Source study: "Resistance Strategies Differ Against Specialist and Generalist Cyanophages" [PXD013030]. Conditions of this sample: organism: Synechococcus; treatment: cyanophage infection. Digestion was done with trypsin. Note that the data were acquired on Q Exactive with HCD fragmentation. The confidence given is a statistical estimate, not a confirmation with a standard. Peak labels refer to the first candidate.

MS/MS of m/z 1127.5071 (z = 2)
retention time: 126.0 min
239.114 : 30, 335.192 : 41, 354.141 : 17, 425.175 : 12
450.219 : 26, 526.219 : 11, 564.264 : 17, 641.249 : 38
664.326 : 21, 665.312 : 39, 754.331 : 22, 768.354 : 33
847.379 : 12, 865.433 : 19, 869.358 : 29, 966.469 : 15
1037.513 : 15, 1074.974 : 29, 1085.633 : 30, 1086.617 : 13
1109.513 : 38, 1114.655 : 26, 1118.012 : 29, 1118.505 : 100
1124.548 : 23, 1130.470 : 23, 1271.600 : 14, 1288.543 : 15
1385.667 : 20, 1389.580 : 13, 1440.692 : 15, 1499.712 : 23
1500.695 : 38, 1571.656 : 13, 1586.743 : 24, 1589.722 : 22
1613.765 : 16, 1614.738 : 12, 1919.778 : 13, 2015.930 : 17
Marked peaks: 335.192 y3+ +STK | 450.219 y4+ +N(deam) | 564.264 y5+ +N | 665.312 y6+ +T | 865.433 y8+ +SI | 966.469 y9+ +T | 1037.513 y10+ +A | 1124.548 y11+ +S | 1271.600 y12+ +F | 1385.667 y13+ +N | 1500.695 y14+ +D | 1613.765 y15+ +I | 2015.930 y19+ | 239.114 b2+ +HT | 354.141 b3+ +D | 425.175 b4+ +A | 526.219 b5+ +T | 641.249 b6+ +D | 754.331 b7+ +I | 869.358 b8+ +D | 1130.470 b10+ +NF | 1288.543 b12+ +SA | 1389.580 b13+ +T | 1589.722 b15+ +SI | 1118.505 prec-H2O++
Possible sequences:
- HTDATDIDNFSATSITNN(deam)STK | 0.98
Monoisotopic mass: 2253.0033 Da
Precursor mass error: -1.6 ppm
Cleavages seen: 16 of 20
Observed mass: 2253.000 Da